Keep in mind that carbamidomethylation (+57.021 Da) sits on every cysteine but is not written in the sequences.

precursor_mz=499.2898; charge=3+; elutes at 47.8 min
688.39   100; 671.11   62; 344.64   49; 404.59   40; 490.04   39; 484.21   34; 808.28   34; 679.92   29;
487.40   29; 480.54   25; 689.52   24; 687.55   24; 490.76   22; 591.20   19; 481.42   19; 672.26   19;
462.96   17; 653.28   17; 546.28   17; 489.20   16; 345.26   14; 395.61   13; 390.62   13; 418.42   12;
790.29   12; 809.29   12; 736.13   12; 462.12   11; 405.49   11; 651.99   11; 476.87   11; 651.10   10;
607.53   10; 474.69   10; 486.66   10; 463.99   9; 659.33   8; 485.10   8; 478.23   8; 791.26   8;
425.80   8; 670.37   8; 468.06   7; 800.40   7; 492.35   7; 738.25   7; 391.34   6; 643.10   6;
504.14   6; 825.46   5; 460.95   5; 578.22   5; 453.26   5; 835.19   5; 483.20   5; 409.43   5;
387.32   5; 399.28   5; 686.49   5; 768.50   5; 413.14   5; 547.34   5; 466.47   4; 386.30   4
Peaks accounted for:
mz,ion
344.64,y6^2
404.59,b7^2
413.14,y7^2
453.26,b8^2
504.14,y4
591.20,y5
671.11,b6
672.26,b6 M+1
679.92,y12^2
688.39,y6
689.52,y6 M+1
808.28,b7
809.29,b7 M+1
825.46,y7
Rank 1: HGSIIYHPSLLPR[Label:13C(6)], probability 0.99
Chemical formula: C63[13C]6H108N20O17 | Cleavages seen: 5 of 12 | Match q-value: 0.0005 | Precursor neutral mass: 1494.848 Da | Stretches of unproven order: G2-Y6, L10-R13

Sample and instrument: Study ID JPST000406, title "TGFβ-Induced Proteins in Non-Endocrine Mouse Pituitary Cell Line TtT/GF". Sample species: Mus musculus. The peptides come from proteins digested with trypsin. The mass spectrometer was LTQ Orbitrap. Expect fragment mass errors of up to 0.5 m/z.